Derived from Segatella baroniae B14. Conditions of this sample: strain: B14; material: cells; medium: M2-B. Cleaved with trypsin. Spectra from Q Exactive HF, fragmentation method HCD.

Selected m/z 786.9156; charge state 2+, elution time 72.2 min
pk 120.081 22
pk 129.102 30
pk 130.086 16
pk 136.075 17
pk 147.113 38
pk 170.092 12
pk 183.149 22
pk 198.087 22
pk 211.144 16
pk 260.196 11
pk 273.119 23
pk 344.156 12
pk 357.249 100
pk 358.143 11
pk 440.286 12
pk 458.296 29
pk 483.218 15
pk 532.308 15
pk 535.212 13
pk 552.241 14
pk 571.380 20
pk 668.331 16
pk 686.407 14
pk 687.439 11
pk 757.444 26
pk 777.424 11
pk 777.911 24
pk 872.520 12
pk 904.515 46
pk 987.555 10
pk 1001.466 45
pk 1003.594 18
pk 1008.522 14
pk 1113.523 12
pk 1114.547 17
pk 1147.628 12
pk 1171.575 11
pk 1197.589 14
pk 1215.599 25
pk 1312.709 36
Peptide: (pyro)-QSLNGSVFADITPIK
Est. probability: 99%
Modifications: cyclisation to pyroglutamate on the N-terminus
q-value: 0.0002
Source protein: TonB-dependent receptor, plug (PBR_0363, D8DY14)
Protein positions: 453-467
Protein's organism: Segatella baroniae
Neutral mass: 1571.817 Da
Order taken from the database: Q1-N4, S6-V7
Peaks accounted for: 147.113 is y1, 260.196 is y2, 357.249 is y3, 458.296 is y4, 571.380 is y5, 686.407 is y6, 757.444 is y7, 904.515 is y8, 1147.628 is y11, 483.218 is b5, 129.102 is y1-H2O, 130.086 is y1-NH3, 440.286 is y4-H2O, 552.241 is b6-H2O, 777.911 is p-H2O(2+), 183.149 is int(PI-CO), 211.144 is int(PI), 120.081 is immonium F